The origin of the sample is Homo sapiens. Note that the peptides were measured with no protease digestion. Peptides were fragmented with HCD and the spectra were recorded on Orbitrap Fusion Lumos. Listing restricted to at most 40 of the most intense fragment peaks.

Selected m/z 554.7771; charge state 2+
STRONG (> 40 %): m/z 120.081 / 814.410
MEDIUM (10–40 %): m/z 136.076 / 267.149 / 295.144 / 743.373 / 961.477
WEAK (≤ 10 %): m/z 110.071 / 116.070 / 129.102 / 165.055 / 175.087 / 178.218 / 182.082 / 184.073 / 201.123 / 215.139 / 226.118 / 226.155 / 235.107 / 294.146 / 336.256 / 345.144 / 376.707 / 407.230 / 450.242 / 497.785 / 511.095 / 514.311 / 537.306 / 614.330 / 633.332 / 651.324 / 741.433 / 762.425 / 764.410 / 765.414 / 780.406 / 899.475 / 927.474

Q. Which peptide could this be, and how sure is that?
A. FFAERLYY
Confidence: 99%
Next best: nothing close

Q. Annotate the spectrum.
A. 182.082 y1, 345.144 y2, 614.330 y4, 743.373 y5, 814.410 y6, 961.477 y7, 295.144 b2, 651.324 b5, 764.410 b6, 927.474 b7, 267.149 a2, 899.475 a7, 120.081 immonium F, 136.076 immonium Y

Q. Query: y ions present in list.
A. y1, y2, y4, y5, y6 and y7.

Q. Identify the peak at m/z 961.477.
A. mz=961.477; ion=y7; description=the last 7 residues (FAERLYY), charge 1+

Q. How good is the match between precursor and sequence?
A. From the calculated m/z, 554.7767, an error of +0.6 ppm follows.